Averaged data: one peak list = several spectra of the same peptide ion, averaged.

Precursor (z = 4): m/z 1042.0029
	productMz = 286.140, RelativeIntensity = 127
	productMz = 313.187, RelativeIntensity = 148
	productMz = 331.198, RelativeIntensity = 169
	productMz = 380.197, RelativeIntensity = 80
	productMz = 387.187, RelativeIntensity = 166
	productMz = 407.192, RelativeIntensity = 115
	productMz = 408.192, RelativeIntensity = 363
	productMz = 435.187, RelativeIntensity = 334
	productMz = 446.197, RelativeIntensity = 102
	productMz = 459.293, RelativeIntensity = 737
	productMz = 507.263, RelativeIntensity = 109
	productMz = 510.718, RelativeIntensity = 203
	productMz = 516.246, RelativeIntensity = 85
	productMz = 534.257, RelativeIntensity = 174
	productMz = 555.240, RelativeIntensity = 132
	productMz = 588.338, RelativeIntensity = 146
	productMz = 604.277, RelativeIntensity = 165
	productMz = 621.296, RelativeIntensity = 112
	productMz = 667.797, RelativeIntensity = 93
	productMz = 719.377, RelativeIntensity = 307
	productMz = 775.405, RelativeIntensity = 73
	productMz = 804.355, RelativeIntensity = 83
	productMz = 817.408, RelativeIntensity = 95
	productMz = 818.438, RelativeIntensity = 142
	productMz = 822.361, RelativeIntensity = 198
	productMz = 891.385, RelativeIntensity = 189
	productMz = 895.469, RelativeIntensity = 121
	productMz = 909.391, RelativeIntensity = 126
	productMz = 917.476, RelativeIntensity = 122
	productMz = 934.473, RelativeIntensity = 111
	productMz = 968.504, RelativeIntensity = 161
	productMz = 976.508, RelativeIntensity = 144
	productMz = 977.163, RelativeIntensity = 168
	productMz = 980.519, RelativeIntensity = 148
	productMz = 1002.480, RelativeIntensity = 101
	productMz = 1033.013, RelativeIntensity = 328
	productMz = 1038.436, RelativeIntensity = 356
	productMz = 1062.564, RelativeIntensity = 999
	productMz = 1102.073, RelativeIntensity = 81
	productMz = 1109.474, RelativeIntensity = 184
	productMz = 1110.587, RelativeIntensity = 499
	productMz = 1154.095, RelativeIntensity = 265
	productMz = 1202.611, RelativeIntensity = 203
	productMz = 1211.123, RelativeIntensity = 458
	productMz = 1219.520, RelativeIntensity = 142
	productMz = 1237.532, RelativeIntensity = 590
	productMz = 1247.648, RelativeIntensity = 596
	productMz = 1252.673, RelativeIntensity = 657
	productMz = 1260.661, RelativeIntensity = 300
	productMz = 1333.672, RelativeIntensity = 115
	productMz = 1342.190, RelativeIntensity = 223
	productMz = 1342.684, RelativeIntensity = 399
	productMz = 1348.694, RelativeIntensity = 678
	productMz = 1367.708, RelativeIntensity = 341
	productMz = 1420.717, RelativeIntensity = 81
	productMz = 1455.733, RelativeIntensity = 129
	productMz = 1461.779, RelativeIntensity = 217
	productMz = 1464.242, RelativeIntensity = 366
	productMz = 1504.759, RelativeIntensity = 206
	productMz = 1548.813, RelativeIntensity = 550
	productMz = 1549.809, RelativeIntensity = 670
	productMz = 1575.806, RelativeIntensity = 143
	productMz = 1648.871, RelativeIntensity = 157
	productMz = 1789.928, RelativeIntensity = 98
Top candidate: YPTAGSSSASEAQ[Deamidated]PFYVNSPYGITLAHN[Deamidated]GNLTNAHELRK
Probability: 0.60
Could also be: YPTAGSSSASEAQPFYVN[Deamidated]SPYGITLAHN[Deamidated]GNLTNAHELRK, 0.30
Protein: Amidophosphoribosyltransferase (purF, P0AG16)
Peak assignments for the leading candidate: 380.20 is internal HEL, 408.19 is internal PFY, 507.26 is internal PFYV, 621.30 is internal PFYVN, 804.36 is b9-H2O, 822.36 is b9, 891.39 is b10-H2O, 895.47 is y16 2+, 909.39 is b10, 976.51 is y26 3+, 980.52 is y18 2+, 1038.44 is b11, 1102.07 is y20-NH3 2+, 1109.47 is b12, 1110.59 is y20 2+, 1154.10 is y21 2+, 1202.61 is y22-NH3 2+, 1211.12 is y22 2+, 1252.67 is y11, 1260.66 is y23 2+, 1333.67 is y24-NH3 2+, 1342.19 is y24 2+, 1342.68 is y24 2+ isotope, 1367.71 is y12, 1455.73 is y26-NH3 2+, 1464.24 is y26 2+, 1504.76 is y13, 1575.81 is y14, 1789.93 is y16

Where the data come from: The sample material stems from Escherichia coli. The experiment used HCD for fragmentation.